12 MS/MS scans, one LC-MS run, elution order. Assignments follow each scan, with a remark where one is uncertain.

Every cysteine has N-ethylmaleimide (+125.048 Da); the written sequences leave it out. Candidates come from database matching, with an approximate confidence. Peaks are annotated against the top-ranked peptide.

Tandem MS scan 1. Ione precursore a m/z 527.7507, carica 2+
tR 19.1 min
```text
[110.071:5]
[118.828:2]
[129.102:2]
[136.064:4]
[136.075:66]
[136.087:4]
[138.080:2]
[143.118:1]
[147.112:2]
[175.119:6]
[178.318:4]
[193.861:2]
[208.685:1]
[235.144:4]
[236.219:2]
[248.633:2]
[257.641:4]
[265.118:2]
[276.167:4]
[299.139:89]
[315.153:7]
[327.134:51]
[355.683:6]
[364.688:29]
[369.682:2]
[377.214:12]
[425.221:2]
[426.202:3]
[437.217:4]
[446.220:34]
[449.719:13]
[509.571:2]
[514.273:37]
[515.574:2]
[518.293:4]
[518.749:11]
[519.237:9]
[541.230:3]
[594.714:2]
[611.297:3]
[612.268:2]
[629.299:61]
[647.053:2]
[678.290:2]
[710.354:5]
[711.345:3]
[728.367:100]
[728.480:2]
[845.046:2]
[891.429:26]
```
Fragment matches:
175.119 y1 +R
276.167 y2 +T
377.214 y3 +T
514.273 y4 +H
257.641 y4 2+
629.299 y5 +D
315.153 y5 2+
728.367 y6 +V
364.688 y6 2+
891.429 y7 +Y
446.220 y7 2+
327.134 b2 +YY
426.202 b3 +V
541.230 b4 +D
678.290 b5 +H
248.633 y4-H2O 2+
612.268 y5-NH3
710.354 y6-H2O
711.345 y6-NH3
355.683 y6-H2O 2+
437.217 y7-H2O 2+
299.139 a2
518.749 precursor-H2O 2+
519.237 precursor-NH3 2+
110.071 immonium H
136.075 immonium Y
Peptide call: YYVDHTTR (prob. 99%)

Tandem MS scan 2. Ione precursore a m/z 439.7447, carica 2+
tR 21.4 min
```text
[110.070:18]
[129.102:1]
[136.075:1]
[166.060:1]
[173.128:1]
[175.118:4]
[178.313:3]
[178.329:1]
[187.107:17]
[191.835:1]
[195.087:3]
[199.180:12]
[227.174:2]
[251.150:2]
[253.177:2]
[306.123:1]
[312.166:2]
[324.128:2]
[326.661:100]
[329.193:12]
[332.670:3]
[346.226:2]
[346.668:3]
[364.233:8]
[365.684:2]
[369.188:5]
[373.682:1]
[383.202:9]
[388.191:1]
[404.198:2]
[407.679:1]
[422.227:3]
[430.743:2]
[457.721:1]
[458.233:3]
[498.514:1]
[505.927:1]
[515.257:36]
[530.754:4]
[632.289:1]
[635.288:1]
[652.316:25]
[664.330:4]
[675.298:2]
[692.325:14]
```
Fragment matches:
175.118 y1 +R
329.193 y3 +PG
458.233 y4 +E
515.257 y5 +G
652.316 y6 +H
326.661 y6 2+
383.202 y7 2+ +I
227.174 b2 +LI
364.233 b3 +H
312.166 y3-NH3
635.288 y6-NH3
346.226 b3-H2O
199.180 a2
430.743 precursor-H2O 2+
195.087 int HG
251.150 int IH
324.128 int HGE
110.070 immonium H
Peptide call: LIHGEPGR (prob. 99%)

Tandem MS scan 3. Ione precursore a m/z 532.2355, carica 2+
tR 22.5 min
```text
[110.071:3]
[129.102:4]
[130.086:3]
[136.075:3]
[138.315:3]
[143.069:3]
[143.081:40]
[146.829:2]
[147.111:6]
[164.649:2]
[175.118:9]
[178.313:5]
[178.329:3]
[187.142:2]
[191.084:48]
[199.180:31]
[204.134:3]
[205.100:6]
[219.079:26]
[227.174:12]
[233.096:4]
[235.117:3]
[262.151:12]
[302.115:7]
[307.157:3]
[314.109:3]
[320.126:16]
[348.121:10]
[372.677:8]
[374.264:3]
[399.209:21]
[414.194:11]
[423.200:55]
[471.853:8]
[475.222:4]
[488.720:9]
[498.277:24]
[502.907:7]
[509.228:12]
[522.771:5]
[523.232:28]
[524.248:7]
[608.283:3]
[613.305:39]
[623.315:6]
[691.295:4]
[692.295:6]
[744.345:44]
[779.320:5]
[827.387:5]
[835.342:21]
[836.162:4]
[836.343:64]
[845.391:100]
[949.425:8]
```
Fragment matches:
175.118 y1 +R
262.151 y2 +S
399.209 y3 +H
498.277 y4 +V
613.305 y5 +D
307.157 y5 2+
744.345 y6 +M
372.677 y6 2+
845.391 y7 +T
423.200 y7 2+
488.720 y8 2+ +M
219.079 b2 +SM
320.126 b3 +T
827.387 y7-H2O
414.194 y7-H2O 2+
302.115 b3-H2O
191.084 a2
523.232 precursor-H2O 2+
205.100 int MT-CO
233.096 int MT
348.121 int TMD
110.071 immonium H
Peptide call: SMTMDVHSR (prob. 99%)

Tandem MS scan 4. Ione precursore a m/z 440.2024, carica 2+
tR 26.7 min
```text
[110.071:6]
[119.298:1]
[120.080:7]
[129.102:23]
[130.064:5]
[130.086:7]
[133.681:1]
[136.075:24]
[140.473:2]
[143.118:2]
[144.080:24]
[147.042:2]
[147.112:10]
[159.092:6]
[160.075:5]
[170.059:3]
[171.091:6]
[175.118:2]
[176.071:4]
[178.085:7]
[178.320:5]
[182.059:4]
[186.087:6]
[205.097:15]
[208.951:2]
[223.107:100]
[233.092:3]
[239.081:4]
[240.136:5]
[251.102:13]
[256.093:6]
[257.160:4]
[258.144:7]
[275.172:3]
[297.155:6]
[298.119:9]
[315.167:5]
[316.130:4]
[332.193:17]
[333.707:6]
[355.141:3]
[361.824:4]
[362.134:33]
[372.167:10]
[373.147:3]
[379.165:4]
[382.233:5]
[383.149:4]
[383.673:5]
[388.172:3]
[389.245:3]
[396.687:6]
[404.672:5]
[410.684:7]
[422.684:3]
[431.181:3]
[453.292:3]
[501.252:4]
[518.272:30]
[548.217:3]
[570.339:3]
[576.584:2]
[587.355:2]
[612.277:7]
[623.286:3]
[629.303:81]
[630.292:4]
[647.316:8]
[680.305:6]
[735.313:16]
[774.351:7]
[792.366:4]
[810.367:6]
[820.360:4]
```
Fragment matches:
147.112 y1 +K
275.172 y2 +Q
332.193 y3 +G
518.272 y4 +W
629.303 y5 +E(-18.01)
792.366 y6 +Y
396.687 y6 2+
251.102 b2 +SY
362.134 b3 +E(-18.01)
548.217 b4 +W
129.102 y1-H2O
130.086 y1-NH3
257.160 y2-H2O
258.144 y2-NH3
315.167 y3-NH3
612.277 y5-NH3
774.351 y6-H2O
388.172 y6-NH3 2+
233.092 b2-H2O
223.107 a2
186.087 int GQ
298.119 int E(-18.01)W
355.141 int E(-18.01)WG
372.167 int WGQ
136.075 immonium Y
159.092 immonium W
Peptide call: SYE(-18.01)WGQK (prob. 90%)

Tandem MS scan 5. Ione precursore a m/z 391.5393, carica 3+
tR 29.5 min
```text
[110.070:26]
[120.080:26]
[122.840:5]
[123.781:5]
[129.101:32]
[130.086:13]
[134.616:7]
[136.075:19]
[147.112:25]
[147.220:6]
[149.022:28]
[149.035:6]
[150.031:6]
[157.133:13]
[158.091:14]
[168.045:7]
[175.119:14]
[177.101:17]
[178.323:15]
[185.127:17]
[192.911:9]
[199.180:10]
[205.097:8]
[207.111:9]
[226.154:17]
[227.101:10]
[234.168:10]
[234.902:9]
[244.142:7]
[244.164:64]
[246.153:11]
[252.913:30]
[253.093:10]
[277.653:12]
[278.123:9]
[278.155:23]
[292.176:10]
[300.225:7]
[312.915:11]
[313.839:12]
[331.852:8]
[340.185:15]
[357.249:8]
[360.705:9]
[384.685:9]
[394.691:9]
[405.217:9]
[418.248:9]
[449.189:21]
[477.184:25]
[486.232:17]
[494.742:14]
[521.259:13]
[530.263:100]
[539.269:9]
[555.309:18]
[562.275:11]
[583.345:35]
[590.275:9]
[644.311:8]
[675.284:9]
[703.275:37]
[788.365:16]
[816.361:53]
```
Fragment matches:
147.112 y1 +K
244.164 y2 +P
357.249 y3 +L
583.345 y5 +PE
292.176 y5 2+
360.705 y6 2+ +H
494.742 y8 2+ +H(+15.99)D
530.263 y9 2+ +A
185.127 b2 +IA
590.275 b5 +H(+15.99)DH
816.361 b7 +PE
129.101 y1-H2O
130.086 y1-NH3
226.154 y2-H2O
486.232 y8-NH3 2+
521.259 y9-H2O 2+
157.133 a2
562.275 a5
788.365 a7
227.101 int PE
253.093 int DH
340.185 int PEL
477.184 int AH(+15.99)DH
110.070 immonium H
Peptide call: IAH(+15.99)DHPELPK (prob. 65%); alternatively IAHDH(+15.99)PELPK (prob. 10%)

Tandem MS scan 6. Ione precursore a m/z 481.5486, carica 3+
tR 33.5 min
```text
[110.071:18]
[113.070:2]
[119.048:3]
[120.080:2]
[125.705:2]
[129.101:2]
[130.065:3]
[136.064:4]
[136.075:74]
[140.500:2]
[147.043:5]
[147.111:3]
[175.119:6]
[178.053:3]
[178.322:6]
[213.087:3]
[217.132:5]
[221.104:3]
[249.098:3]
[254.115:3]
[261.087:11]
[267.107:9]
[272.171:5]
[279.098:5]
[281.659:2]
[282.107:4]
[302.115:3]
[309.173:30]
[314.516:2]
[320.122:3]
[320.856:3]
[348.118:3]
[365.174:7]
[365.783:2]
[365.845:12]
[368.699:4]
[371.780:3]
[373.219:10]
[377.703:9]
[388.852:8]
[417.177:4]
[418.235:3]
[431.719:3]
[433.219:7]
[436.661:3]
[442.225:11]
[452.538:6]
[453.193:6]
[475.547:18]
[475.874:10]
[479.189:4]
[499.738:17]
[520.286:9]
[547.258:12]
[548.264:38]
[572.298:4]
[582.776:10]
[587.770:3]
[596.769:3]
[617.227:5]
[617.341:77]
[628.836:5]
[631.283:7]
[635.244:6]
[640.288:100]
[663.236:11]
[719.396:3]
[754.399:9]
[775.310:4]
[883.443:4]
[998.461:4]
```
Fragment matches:
175.119 y1 +R
272.171 y2 +P
373.219 y3 +T
520.286 y4 +F
617.341 y5 +P
309.173 y5 2+
754.399 y6 +H
377.703 y6 2+
883.443 y7 +E
442.225 y7 2+
998.461 y8 +D
499.738 y8 2+
548.264 y9 2+ +P
365.845 y9 3+
582.776 y10 2+ +S(-18.01)
388.852 y10 3+
640.288 y11 2+ +D
279.098 b2 +YD
348.118 b3 +S(-18.01)
368.699 y6-H2O 2+
433.219 y7-H2O 2+
631.283 y11-H2O 2+
261.087 b2-H2O
320.122 a3
475.547 precursor-H2O 3+
475.874 precursor-NH3 3+
213.087 int PD
249.098 int EH-H2O
267.107 int EH
282.107 int DS(-18.01)P
479.189 int PDEH
110.071 immonium H
120.080 immonium F
136.075 immonium Y
Peptide call: YDS(-18.01)PDEHPFTPR (prob. 85%)

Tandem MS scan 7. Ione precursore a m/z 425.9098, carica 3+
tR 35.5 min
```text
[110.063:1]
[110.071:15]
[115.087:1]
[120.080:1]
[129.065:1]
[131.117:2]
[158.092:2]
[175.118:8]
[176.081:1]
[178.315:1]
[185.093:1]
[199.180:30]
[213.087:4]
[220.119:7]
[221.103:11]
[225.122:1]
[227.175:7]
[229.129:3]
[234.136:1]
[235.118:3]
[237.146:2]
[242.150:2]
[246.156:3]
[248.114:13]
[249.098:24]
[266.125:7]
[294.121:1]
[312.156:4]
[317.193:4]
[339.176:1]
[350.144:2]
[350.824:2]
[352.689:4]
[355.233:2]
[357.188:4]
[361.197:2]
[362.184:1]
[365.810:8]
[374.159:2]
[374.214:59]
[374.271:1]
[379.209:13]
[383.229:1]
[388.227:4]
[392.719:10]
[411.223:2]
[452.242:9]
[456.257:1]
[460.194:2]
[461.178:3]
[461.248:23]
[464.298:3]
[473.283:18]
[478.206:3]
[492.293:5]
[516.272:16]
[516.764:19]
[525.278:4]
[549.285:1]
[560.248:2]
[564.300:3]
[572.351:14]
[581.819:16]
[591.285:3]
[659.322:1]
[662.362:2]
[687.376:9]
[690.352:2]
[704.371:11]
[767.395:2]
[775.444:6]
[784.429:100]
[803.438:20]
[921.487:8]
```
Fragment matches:
175.118 y1 +R
246.156 y2 +A
317.193 y3 +A
374.214 y4 +G
473.283 y5 +V
237.146 y5 2+
572.351 y6 +V
687.376 y7 +D
784.429 y8 +P
392.719 y8 2+
921.487 y9 +H
461.248 y9 2+
525.278 y10 2+ +Q
581.819 y11 2+ +L
227.175 b2 +LL
355.233 b3 +Q
492.293 b4 +H
704.371 b6 +PD
352.689 b6 2+
803.438 b7 +V
158.092 y1-NH3
229.129 y2-NH3
357.188 y4-NH3
456.257 y5-NH3
452.242 y9-H2O 2+
516.272 y10-H2O 2+
516.764 y10-NH3 2+
199.180 a2
464.298 a4
775.444 a7
129.065 int GA
185.093 int PD-CO
213.087 int PD
235.118 int HP
242.150 int LQ
266.125 int QH
312.156 int PDV
350.144 int HPD
379.209 int LQH
411.223 int PDVV
478.206 int QHPD
110.071 immonium H
Peptide call: LLQHPDVVGAAR (prob. 99%)

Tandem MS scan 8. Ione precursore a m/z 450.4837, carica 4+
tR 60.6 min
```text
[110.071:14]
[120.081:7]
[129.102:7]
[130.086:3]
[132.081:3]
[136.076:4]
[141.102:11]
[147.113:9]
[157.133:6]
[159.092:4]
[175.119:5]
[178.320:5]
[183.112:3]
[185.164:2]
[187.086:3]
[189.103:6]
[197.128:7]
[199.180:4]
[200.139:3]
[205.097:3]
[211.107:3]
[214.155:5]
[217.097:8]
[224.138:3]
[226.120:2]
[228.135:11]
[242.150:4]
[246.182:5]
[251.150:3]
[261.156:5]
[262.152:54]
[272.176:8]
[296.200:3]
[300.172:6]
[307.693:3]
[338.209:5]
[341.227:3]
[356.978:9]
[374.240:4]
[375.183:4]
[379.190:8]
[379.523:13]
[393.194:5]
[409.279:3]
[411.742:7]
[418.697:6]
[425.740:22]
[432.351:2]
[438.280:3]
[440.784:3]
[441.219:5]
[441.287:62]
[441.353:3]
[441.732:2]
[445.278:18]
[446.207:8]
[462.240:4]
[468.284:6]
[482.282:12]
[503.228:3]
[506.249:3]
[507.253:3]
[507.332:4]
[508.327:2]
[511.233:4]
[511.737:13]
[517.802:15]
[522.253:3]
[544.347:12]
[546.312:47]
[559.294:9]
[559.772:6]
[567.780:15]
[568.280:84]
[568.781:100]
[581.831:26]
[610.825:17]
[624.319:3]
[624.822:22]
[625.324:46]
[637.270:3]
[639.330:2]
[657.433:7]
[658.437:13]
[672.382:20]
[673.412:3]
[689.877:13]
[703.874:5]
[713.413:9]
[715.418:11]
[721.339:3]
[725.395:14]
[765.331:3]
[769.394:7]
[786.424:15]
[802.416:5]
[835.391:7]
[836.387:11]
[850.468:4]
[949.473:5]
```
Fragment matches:
175.119 y1 +R
262.152 y2 +S
393.194 y3 +M
765.331 y7
418.697 y8 2+ +A
341.227 b3 +IRA
438.280 b4 +P
713.413 b7 +GFA
850.468 b8 +H
425.740 b8 2+
482.282 b9 2+ +L
517.802 b10 2+ +A
546.312 b11 2+ +G
581.831 b12 2+ +A
703.874 b14 2+ +D(-18.01)F
769.394 b15 2+ +M
375.183 y3-H2O
522.253 y4-H2O
721.339 y14-NH3 2+
226.120 int APG
242.150 int LAG
110.071 immonium H
120.081 immonium F
Peptide call: IRAPGFAHLAGAD(-18.01)FMSR (prob. 80%)

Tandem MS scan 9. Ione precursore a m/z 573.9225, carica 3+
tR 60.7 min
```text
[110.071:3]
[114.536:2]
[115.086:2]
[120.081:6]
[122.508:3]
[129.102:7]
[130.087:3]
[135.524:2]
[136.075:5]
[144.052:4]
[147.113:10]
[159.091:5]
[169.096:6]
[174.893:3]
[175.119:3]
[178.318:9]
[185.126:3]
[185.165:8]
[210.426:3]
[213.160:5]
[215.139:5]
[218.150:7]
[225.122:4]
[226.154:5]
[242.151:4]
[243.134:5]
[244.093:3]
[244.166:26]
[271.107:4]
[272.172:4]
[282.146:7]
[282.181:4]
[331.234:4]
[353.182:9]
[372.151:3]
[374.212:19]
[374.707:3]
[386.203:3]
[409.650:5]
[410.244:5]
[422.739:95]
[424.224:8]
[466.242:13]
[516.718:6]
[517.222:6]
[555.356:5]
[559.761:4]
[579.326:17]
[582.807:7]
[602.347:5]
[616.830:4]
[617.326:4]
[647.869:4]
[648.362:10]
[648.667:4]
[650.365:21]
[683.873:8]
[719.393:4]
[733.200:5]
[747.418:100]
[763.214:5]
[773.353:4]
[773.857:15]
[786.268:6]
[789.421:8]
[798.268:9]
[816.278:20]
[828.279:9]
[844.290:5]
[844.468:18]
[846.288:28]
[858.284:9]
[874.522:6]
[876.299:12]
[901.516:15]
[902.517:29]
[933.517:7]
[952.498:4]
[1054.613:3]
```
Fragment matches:
175.119 y1 +R
466.242 y3 +QY
579.326 y4 +I
650.365 y5 +A
747.418 y6 +P
374.212 y6 2+
844.468 y7 +P
422.739 y7 2+
773.353 y13 2+
763.214 b7
876.299 b8 +L
858.284 b8-H2O
169.096 int PA
242.151 int IQ
282.181 int PAI
410.244 int PAIQ
136.075 immonium Y
Peptide call: SSGYVESLPPAIQYR with an iron(III) ion in place of three protons (+52.911 Da) (unlocalised) (prob. 90%)

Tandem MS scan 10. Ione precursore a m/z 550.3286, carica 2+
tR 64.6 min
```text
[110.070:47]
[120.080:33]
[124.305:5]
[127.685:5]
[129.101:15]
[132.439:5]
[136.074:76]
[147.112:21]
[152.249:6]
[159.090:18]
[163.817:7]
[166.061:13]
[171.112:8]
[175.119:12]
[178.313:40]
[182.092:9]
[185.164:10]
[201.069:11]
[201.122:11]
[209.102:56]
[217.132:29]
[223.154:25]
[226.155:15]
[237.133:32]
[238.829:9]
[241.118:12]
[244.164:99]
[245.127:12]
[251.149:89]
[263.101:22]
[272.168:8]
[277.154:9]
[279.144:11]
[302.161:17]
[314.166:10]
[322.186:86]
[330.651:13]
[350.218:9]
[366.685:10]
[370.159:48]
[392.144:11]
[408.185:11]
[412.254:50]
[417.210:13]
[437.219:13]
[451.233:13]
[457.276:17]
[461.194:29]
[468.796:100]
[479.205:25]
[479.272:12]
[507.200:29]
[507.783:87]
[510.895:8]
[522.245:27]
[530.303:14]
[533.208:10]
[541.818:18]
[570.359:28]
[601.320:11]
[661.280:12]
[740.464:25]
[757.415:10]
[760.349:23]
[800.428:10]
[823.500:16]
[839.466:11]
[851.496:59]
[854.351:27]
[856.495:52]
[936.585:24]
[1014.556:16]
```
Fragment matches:
147.112 y1 +K
244.164 y2 +P
457.276 y4 +NV
570.359 y5 +I
740.464 y7 +GL
823.500 y8 +T(-18.01)
412.254 y8 2+
936.585 y9 +L
468.796 y9 2+
277.154 b2 +YL
417.210 b4 +T(-18.01)G
757.415 b7 +LIN
856.495 b8 +V
129.101 y1-H2O
226.155 y2-H2O
839.466 b8-NH3
541.818 precursor-NH3 2+
136.074 immonium Y
Peptide call: YLT(-18.01)GLINVPK (prob. 90%)

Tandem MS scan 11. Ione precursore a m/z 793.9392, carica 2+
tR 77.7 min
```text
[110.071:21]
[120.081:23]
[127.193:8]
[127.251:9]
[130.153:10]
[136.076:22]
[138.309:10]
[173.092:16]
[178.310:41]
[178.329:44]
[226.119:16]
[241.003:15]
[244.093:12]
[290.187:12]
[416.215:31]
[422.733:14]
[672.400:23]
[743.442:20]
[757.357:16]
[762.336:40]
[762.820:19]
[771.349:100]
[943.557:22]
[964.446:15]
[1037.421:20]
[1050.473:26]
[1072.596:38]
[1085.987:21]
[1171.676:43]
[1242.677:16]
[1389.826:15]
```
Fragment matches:
672.400 y8
743.442 y9 +A
943.557 y11 +TV
1072.596 y12 +E
1171.676 y13 +V
173.092 b2 +TA
416.215 b5 +TAA
Peptide call: TATAAVETVAAAVGLGGK (prob. 90%)

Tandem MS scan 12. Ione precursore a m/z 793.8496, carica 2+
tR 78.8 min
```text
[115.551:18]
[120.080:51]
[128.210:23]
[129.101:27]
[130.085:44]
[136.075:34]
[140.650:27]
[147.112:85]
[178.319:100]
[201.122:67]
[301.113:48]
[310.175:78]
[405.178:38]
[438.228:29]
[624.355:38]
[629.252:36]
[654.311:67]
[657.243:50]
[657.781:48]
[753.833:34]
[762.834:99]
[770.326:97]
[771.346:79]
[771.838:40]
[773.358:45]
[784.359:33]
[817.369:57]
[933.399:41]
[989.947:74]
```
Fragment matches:
147.112 y1 +K
310.175 y2 +Y
438.228 y3 +Q
654.311 y5 +DT
817.369 y6 +Y
657.243 b5
770.326 b6 +I
933.399 b7 +Y
129.101 y1-H2O
130.085 y1-NH3
629.252 a5
405.178 int FQE
120.080 immonium F
136.075 immonium Y
Peptide call: DIFQEIYDTQYK + an aluminium ion in place of three protons (+23.958 Da) (site open) (prob. 90%)

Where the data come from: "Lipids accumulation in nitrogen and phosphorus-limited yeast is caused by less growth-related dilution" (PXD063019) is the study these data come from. Species in the dataset: Yarrowia lipolytica and Rhodotorula toruloides. Sample conditions: strain: IFO0880; material: cells; method: label-free data-dependent acquisition, Orbitrap Fusion Lumos. The protein sample was treated with trypsin for digestion. Which fragmentation method? HCD.